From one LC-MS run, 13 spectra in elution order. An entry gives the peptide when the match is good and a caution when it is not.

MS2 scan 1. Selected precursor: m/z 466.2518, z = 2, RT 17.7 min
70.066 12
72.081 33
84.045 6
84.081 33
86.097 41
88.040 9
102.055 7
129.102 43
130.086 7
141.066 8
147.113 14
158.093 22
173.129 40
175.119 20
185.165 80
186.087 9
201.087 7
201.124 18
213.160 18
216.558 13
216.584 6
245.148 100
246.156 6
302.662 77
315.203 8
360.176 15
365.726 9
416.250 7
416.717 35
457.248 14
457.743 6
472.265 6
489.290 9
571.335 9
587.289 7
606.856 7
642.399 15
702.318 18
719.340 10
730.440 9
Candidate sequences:
1. VIDDSRAR [0.99]
Molecular formula: C37H66N14O14
Matched intensity: 65%
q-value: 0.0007
Stretches of unproven order: S5-R6
Fragment assignments: imm(V) 72.081; imm(L/I) 86.097; imm(D) 88.040; y1-NH3 158.093; y1 175.119; a2 185.165; b2 213.160; y4++ 245.148; y2 246.156; y5++ 302.662; y6++ 360.176; y7++ 416.717; parent-H2O++ 457.248; parent-NH3++ 457.743; y4-NH3 472.265; y4 489.290; y5-NH3 587.289; y6-NH3 702.318; y6 719.340

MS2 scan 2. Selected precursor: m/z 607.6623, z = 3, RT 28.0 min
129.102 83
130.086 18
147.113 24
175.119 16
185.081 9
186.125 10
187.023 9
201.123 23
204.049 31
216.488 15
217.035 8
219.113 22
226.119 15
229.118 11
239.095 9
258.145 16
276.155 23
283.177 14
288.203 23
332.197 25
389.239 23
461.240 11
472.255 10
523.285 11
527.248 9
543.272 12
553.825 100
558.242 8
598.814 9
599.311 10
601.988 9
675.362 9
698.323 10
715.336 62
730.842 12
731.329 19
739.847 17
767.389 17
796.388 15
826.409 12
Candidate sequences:
1. RSLDQDPVVRTHEIR [0.90]
Molecular formula: C76H129N27O25
Matched intensity: 31%
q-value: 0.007
Stretches of unproven order: R1-D4, Q5-D6, P7-E13
Fragment assignments: y1 175.119; y2 288.203; b4 472.255; y9++ 553.825; parent-NH3+++ 601.988; y11++ 675.362; b6 715.336; b13++ 767.389

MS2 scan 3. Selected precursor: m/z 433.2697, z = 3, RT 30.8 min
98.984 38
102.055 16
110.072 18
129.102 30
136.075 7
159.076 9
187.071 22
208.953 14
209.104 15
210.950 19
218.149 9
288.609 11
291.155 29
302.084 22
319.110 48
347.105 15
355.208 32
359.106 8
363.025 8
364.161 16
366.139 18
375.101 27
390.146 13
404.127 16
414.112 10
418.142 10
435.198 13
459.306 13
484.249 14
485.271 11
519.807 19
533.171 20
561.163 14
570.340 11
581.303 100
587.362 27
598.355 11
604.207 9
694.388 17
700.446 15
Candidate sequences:
1. KLNEILQVRGK [0.90]
Molecular formula: C57H104N18O16
Matched intensity: 20%
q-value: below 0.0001
Stretches of unproven order: K1-E4, V8-K11
Fragment assignments: imm(E) 102.055; y1-H2O 129.102; y4 459.306; b4 485.271; y9-H2O++ 519.807; y5-NH3 570.340; y5 587.362; b5 598.355; y6 700.446

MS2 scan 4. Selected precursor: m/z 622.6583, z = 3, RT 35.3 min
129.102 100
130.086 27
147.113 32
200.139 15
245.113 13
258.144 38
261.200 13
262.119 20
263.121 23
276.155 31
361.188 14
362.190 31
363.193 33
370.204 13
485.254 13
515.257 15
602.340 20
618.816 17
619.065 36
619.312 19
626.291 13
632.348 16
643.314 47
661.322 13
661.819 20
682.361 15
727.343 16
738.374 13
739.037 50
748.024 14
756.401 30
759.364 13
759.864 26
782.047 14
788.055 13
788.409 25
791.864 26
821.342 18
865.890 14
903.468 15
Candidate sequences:
1. SSAKEPVHNQGVWASLR [0.60]
2. anything else [0.40]
Fragment assignments: y5 632.348; y12++ 682.361; y13-NH3++ 738.374

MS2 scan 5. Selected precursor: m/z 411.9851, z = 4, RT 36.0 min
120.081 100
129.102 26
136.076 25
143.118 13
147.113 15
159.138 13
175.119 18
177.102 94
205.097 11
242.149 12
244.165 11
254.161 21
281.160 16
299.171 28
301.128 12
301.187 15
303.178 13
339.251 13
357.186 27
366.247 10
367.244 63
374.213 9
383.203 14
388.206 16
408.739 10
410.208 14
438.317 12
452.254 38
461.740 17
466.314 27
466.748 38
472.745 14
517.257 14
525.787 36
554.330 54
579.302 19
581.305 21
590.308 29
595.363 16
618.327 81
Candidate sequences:
1. RPIVEFSLEDRRK [0.99]
Molecular formula: C72H121N23O21
Matched intensity: 43%
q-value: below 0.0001
Stretches of unproven order: R1-P2, L8-R12
Fragment assignments: imm(F) 120.081; y1-H2O 129.102; y1 147.113; b3-H2O++ 175.119; b2 254.161; a3 339.251; b3 367.244; y6++ 408.739; a4 438.317; y7++ 452.254; b4 466.314; y8++ 525.787; y9-H2O++ 581.305; y9++ 590.308; b5 595.363

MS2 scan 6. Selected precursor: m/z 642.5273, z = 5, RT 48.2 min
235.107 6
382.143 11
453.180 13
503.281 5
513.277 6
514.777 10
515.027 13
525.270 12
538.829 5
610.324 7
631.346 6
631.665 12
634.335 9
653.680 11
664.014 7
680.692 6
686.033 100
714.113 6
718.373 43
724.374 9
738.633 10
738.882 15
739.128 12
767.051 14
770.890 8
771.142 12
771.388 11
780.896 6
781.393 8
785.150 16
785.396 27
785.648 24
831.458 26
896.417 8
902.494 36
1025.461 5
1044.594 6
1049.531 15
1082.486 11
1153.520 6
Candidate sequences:
1. AGEVRPNGEGADPGGGRSYGGFRPLPSALPNR [0.60]
2. anything else [0.40]
Fragment assignments: b5 513.277; b6 610.324; y19+++ 653.680; y20+++ 686.033; b7 724.374; y23+++ 767.051; b8 781.393; b12 1153.520
Likely co-fragmented peptide: SFM(+15.99)ALSQDIQK, charge 2, m/z 642.32; its peaks: b2 235.107; b3 382.143; b4 453.180; y4 503.281; y6 718.373; y7 831.458; y8 902.494; y9 1049.531

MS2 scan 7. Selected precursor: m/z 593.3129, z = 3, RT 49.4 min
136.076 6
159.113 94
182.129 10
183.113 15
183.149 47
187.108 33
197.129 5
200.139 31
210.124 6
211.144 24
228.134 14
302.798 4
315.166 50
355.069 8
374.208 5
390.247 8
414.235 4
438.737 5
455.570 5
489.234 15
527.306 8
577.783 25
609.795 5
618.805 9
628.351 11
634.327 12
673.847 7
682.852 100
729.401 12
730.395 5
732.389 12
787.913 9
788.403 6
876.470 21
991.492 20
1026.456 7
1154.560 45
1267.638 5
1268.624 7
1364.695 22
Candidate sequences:
1. SVQVPIYDFTTHSRK [0.99]
Molecular formula: C80H124N22O24
Matched intensity: 87%
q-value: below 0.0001
Stretches of unproven order: S1-V2, S13-K15
Fragment assignments: imm(Y) 136.076; a2 159.113; internal-PI-CO 183.149; b2 187.108; internal-VP 197.129; internal-VQ-CO 200.139; internal-PI 211.144; internal-VQ 228.134; b3 315.166; internal-PIY 374.208; y3 390.247; b4 414.235; y7++ 438.737; internal-PIYD 489.234; y4 527.306; y9++ 577.783; y5 628.351; y10++ 634.327; y11-H2O++ 673.847; y11++ 682.852; y6 729.401; y12++ 732.389; y7 876.470; y8 991.492; y9 1154.560; y10 1267.638; y11 1364.695

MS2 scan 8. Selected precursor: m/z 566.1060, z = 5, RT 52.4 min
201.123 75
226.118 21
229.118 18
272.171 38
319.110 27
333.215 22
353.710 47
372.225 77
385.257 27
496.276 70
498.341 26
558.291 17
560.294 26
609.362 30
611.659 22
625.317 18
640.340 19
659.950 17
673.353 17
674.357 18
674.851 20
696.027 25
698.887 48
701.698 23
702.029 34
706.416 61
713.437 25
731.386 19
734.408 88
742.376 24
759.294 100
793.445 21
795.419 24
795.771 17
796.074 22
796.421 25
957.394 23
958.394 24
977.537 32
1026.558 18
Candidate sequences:
1. QSLIESSHRVEVLQKDPSSPLYSVK [0.90]
Molecular formula: C124H204N34O41
Matched intensity: 33%
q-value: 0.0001
Stretches of unproven order: Q1-L13, Q14-D16, P17-S18, S23-K25
Fragment assignments: y3 333.215; y6++ 353.710; y4 496.276; b10-H2O++ 560.294; y5 609.362; b11-NH3++ 625.317; b6-H2O 640.340; b12-H2O++ 674.357; y12++ 674.851; y6 706.416; b13-NH3++ 731.386; y7 793.445; b14-NH3++ 795.419; y9 977.537

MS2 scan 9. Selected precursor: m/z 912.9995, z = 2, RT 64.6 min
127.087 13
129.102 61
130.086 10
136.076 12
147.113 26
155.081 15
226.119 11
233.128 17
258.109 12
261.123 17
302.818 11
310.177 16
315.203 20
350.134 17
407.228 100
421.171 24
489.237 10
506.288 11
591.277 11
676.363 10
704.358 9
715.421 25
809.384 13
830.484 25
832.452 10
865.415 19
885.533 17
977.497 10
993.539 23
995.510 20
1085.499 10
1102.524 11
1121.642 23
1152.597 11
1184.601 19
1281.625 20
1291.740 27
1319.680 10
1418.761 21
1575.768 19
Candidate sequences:
1. YGEALGIKYPVQVPYK [0.99]
Molecular formula: C88H133N19O23
Matched intensity: 68%
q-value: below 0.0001
Stretches of unproven order: Y1-E3, P10-Q12
Fragment assignments: y1-H2O 129.102; y1-NH3 130.086; imm(Y) 136.076; y1 147.113; internal-YP-CO 233.128; internal-GEA 258.109; internal-YP 261.123; y2 310.177; b3 350.134; y3 407.228; b4 421.171; y4 506.288; b6 591.277; a7 676.363; b7 704.358; y7 830.484; b8 832.452; b9-H2O 977.497; y8 993.539; b9 995.510; y9 1121.642; y11 1291.740; b12 1319.680; b13 1418.761

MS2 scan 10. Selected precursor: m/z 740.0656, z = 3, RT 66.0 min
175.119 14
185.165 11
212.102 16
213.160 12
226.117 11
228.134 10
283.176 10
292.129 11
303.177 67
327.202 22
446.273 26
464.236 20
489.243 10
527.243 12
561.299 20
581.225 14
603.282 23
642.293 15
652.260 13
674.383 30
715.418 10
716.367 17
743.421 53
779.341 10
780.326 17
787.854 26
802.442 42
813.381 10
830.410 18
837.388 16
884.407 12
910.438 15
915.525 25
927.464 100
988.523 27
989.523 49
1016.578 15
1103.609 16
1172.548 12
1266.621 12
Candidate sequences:
1. FGRAPTLPSSTSTLQLDGLTR [0.90]
Molecular formula: C96H160N28O32
Matched intensity: 28%
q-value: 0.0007
Stretches of unproven order: F1-L7, P8-T11, G18-T20
Fragment assignments: y1 175.119; y4 446.273; y5 561.299; y6 674.383; b7 743.421; y7 802.442; y8 915.525; y9 1016.578; y10 1103.609

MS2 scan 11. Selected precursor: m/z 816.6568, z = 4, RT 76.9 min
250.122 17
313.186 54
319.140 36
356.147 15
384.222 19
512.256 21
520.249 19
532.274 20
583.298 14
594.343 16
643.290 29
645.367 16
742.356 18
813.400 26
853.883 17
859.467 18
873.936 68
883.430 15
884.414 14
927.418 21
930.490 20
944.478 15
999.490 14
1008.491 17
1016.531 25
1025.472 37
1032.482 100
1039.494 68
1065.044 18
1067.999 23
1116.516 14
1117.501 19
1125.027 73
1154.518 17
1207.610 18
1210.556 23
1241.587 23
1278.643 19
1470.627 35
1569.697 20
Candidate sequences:
1. KDVDVQIDQEAYLPEEIAGGVEIYNGDRK [0.60]
2. anything else [0.40]
Fragment assignments: b9-H2O++ 512.256; y16++ 873.936; y17++ 930.490; y11 1207.610; b11 1241.587; y12 1278.643

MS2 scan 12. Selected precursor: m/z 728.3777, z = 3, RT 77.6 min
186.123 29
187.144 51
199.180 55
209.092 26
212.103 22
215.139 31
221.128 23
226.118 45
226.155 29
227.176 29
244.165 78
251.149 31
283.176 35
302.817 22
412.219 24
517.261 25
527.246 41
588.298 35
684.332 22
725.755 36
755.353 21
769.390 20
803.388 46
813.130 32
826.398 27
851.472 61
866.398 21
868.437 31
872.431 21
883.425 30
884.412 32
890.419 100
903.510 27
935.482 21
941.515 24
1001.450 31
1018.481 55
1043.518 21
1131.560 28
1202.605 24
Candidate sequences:
1. IIEYSVYLAIQSSQASGEPK [0.99]
Molecular formula: C98H155N23O33
Matched intensity: 43%
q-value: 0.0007
Stretches of unproven order: E3-Y7, S13-Q14, S16-E18, P19-K20
Fragment assignments: a2 199.180; y2-H2O 226.155; b2 227.176; y2 244.165; y4-H2O 412.219; y5 517.261; y6 588.298; y8 803.388; b7 868.437; y9 890.419; y10-NH3 1001.450; y10 1018.481; y11 1131.560; y12 1202.605

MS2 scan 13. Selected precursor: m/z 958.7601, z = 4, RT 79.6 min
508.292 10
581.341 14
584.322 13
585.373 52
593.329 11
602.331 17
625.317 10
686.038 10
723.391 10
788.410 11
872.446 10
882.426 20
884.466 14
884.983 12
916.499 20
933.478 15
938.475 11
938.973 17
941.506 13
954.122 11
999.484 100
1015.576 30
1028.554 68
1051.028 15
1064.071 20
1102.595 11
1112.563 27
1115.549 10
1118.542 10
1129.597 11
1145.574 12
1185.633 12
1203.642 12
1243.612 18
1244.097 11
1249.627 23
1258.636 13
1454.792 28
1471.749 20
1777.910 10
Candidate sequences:
1. MLLRYPAAVSTLEEMAPGTAFKPVIGDSSVDPKNVK [0.90]
Molecular formula: C171H279N43O52S2
Matched intensity: 50%
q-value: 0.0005
Stretches of unproven order: M1-A8, P17-K22, P23-I25, G26-D31, K33-K36
Fragment assignments: b9++ 508.292; y5 585.373; b11-H2O++ 593.329; b11++ 602.331; y20+++ 686.038; b13++ 723.391; b8 916.499; b9 1015.576; y20++ 1028.554; y21++ 1064.071; b10 1102.595; b32+++ 1115.549; y22++ 1129.597; y11 1145.574; b11-H2O 1185.633; b11 1203.642; y24-H2O++ 1249.627; y24++ 1258.636; y14 1454.792

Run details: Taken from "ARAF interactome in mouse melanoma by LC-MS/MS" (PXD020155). The sample was sourced from Mus musculus. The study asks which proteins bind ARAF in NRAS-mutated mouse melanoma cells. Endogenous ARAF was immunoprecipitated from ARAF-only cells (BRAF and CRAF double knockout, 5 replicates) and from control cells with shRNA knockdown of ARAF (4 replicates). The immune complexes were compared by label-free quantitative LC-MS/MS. The sample: strain: NRAS-mutated mouse melanoma cells; material: cultured melanoma cells; medium: HAM F-12 with 10% fetal bovine serum; extract: anti-ARAF immunoprecipitation, on-bead tryptic digest. The protease here was trypsin. Tandem mass spectra were obtained on Q Exactive HF-X by means of HCD fragmentation.